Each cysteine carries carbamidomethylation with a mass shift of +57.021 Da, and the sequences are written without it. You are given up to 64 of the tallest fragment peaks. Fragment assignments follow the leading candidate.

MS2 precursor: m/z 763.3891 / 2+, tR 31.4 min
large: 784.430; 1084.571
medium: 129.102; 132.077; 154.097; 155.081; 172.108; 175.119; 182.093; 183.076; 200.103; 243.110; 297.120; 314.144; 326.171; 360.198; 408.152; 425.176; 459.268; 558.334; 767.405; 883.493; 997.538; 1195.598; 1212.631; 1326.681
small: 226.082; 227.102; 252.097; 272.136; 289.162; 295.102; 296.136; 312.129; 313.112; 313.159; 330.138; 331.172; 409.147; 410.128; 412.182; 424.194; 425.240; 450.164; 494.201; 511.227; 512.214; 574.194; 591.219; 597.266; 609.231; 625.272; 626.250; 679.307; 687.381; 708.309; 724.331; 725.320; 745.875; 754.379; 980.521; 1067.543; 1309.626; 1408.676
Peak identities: a2 (172.108), y1 (175.119), b2-H2O (182.093), b2-NH3 (183.076), b2 (200.103), internal NQ (243.110), y2-NH3 (272.136), y2 (289.162), b3-H2O (296.136), b3-NH3 (297.120), internal NQS-H2O (312.129), b3 (314.144), internal IPD (326.171), internal NQS (330.138), y3 (360.198), b4-H2O (424.194), b4-NH3 (425.176), internal IPDV (425.240), y4 (459.268), b5-H2O (511.227), b5-NH3 (512.214), y5 (558.334), b6-H2O (625.272), b6-NH3 (626.250), p-H2O²⁺ (754.379), y8 (883.493), y9-NH3 (980.521), y9 (997.538), y10-NH3 (1067.543), y10 (1084.571), y11-NH3 (1195.598), y11 (1212.631), y12 (1326.681)
Hits:
- QANQSNIPDVVANR (0.98)
Mods: none
Calculated mass: 1524.7645 Da
Mass error: -0.5 ppm
Matched intensity: 56%
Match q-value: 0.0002
Order not shown by the fragments: Q1-A2, I7-D9

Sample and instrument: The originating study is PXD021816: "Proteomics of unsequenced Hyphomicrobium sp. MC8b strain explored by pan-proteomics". Material from Hyphomicrobium sp. MC8b was analysed. Proteins were subjected to digestion with trypsin. Instrument of acquisition: Q Exactive HF.